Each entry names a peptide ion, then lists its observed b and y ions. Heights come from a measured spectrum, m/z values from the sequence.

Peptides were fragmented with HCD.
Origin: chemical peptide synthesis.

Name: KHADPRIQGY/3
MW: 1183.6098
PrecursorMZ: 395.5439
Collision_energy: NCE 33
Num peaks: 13
182.081 100 y1
226.616 10 b4++
239.103 37 y2
266.161 21 b2
275.143 1 b5++
337.198 7 b3
353.193 17 b6++
367.203 2 y6++
452.225 67 b4
473.764 10 b8++
502.275 13 b9++
636.346 3 y5
733.399 13 y6

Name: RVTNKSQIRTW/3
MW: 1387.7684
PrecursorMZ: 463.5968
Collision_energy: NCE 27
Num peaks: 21
205.097 3 y1
256.177 6 b2
300.185 3 b5++
306.145 2 y2
343.701 16 b6++
357.224 10 b3
395.714 6 y6++
407.730 3 b7++
459.761 5 y7++
462.246 12 y3
464.272 100 b8++
471.267 21 b4
542.323 3 b9++
567.307 2 y9++
575.330 33 y4
592.847 3 b10++
599.362 28 b5
616.841 2 y10++
703.389 34 y5
790.421 40 y6
918.516 1 y7

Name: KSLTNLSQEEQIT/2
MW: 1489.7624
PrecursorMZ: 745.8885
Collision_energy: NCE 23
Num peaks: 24
120.066 3 y1
216.134 1 b2
233.150 25 y2
329.218 4 b3
361.208 6 y3
430.266 5 b4
490.251 2 y4
501.267 7 b9++
544.309 4 b5
565.788 23 b10++
619.293 2 y5
629.817 100 b11++
657.393 24 b6
686.359 61 b12++
744.425 7 b7
747.352 2 y6
834.384 5 y7
872.484 12 b8
947.468 1 y8
1001.526 13 b9
1061.511 1 y9
1130.569 14 b10
1258.627 31 b11
1371.711 1 b12

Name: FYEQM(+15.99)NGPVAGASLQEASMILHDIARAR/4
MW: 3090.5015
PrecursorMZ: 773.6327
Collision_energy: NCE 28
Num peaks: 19
175.119 24 y1
311.139 16 b2
440.182 10 b3
568.240 8 b4
586.378 14 y5
641.856 19 y11++
677.375 40 y12++
703.713 7 y20+++
736.064 12 y21+++
741.896 56 y13++
805.925 100 y14++
862.467 42 y15++
886.340 22 b7
905.983 66 y16++
941.502 29 y17++
970.013 95 y18++
1005.531 71 y19++
1055.065 15 y20++
1103.592 16 y21++

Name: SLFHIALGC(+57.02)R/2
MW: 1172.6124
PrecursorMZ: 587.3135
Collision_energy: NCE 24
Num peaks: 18
175.119 4 y1
201.123 65 b2
335.150 2 y2
348.192 5 b3
392.171 23 y3
413.721 67 y7++
485.251 43 b4
487.255 85 y8++
505.255 18 y4
543.797 5 y9++
576.292 100 y5
598.335 43 b5
669.372 15 b6
689.376 59 y6
782.456 13 b7
826.435 31 y7
839.477 1 b8
973.504 14 y8

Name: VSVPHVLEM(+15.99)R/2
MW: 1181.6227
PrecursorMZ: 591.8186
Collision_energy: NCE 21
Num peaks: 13
187.108 1 b2
322.154 4 y2
400.708 2 y6++
449.234 100 y7++
451.197 1 y3
498.768 13 y8++
520.288 1 b5
542.284 5 y9++
619.356 3 b6
663.349 5 y5
800.408 2 y6
861.483 5 b8
897.461 26 y7

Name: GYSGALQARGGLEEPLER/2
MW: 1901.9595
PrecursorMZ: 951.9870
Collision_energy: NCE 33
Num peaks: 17
175.119 61 y1
221.092 3 b2
304.162 7 y2
436.183 13 b5
514.298 100 y4
549.267 7 b6
613.828 4 y11++
643.341 34 y5
695.341 2 b14++
772.384 2 y6
904.464 15 b9
942.489 9 y8
961.485 2 b10
999.511 34 y9
1260.633 29 b13
1389.676 53 b14
1728.855 9 b17

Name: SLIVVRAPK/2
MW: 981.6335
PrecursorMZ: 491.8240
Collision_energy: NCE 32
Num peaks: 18
147.113 8 y1
201.123 59 b2
244.166 9 y2
314.207 22 b3
315.203 6 y3
334.726 1 b6++
335.224 6 y6++
391.766 52 y7++
413.276 3 b4
418.771 1 b8++
448.308 8 y8++
471.304 10 y4
570.372 51 y5
668.445 5 b6
669.441 100 y6
739.482 7 b7
782.525 71 y7
895.609 1 y8

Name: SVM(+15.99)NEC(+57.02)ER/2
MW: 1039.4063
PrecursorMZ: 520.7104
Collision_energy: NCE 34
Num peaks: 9
175.119 47 y1
187.108 57 b2
304.162 11 y2
334.143 10 b3
427.660 21 y6++
464.192 47 y3
593.235 32 y4
707.278 100 y5
854.313 91 y6

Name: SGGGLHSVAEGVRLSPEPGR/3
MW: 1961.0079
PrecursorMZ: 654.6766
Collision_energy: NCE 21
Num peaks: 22
259.104 7 b4
329.193 81 y3
372.188 18 b5
509.247 32 b6
534.301 66 y10++
555.289 8 y5
596.279 13 b7
598.823 11 y11++
604.313 7 b13++
634.341 32 y12++
642.321 8 y6
683.875 22 y13++
695.347 12 b8
704.371 8 b15++
727.392 87 y14++
755.405 6 y7
766.384 7 b9
795.921 83 y15++
817.418 100 b17++
852.463 8 y16++
895.427 17 b10
909.484 7 y18++